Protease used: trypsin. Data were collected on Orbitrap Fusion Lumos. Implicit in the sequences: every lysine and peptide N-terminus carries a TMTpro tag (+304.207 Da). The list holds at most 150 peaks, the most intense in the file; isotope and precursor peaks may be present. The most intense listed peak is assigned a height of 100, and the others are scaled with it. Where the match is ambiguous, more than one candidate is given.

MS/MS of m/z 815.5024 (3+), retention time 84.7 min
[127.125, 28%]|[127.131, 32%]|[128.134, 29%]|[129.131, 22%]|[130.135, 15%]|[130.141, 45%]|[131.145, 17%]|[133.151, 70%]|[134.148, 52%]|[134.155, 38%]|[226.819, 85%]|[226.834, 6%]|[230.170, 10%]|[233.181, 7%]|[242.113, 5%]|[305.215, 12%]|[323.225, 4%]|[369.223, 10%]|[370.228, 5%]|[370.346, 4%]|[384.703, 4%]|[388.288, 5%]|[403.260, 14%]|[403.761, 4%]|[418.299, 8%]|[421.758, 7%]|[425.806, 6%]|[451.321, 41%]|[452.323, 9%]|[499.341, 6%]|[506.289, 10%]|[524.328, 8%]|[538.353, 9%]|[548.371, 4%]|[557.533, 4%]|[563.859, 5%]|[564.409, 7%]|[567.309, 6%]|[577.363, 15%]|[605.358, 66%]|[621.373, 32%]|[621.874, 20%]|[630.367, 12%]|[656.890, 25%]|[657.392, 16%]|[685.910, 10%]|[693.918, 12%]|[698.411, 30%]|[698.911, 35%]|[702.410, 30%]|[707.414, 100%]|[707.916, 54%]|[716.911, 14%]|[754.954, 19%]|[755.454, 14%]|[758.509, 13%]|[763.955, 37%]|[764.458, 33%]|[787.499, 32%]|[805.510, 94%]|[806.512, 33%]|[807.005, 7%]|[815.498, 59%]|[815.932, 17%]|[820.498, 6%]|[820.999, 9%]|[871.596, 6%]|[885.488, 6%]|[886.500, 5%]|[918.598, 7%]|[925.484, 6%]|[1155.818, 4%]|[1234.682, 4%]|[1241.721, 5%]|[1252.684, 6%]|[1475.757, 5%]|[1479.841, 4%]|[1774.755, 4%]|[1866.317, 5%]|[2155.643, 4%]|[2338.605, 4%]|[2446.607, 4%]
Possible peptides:
* KLFEDATLIPSGLK, 99%
Mods: only the fixed ones
Chemical formula: C95[13C]21H193N19[15N]6O30
Mass error: -0.7 ppm
Bonds covered: 10 of 13
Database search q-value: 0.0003
Stretches of unproven order: K1-L2, P10-G12
Annotation: 451.321 -> y1, 564.409 -> y2, 805.510 -> y5, 403.260 -> y5 2+, 918.598 -> y6, 425.806 -> b2 2+, 499.341 -> b3 2+, 563.859 -> b4 2+, 1241.721 -> b5, 621.373 -> b5 2+, 656.890 -> b6 2+, 707.414 -> b7 2+, 763.955 -> b8 2+, 820.498 -> b9 2+, 787.499 -> y5-H2O, 698.411 -> b7-H2O 2+, 698.911 -> b7-NH3 2+, 754.954 -> b8-H2O 2+, 815.498 -> parent 3+, 242.113 -> int(PSG), 305.215 -> cleaved tag, 127.125 -> tag reporter, 127.131 -> tag reporter, 128.134 -> tag reporter, 129.131 -> tag reporter, 130.135 -> tag reporter, 130.141 -> tag reporter, 131.145 -> tag reporter, 133.151 -> tag reporter, 134.148 -> tag reporter, 134.155 -> tag reporter, 403.761 -> y5 2+ 13C, 452.323 -> y1 13C, 621.874 -> b5 2+ 13C, 657.392 -> b6 2+ 13C, 707.916 -> b7 2+ 13C, 755.454 -> b8-H2O 2+ 13C, 764.458 -> b8 2+ 13C, 806.512 -> y5 13C, 820.999 -> b9 2+ 13C
Probably mixed in: LIGGLIMTHSDDNGFVVPPR, 3+, precursor 814.77. Ions: 369.223 -> y3, 758.509 -> b5, 871.596 -> b6, 885.488 -> y8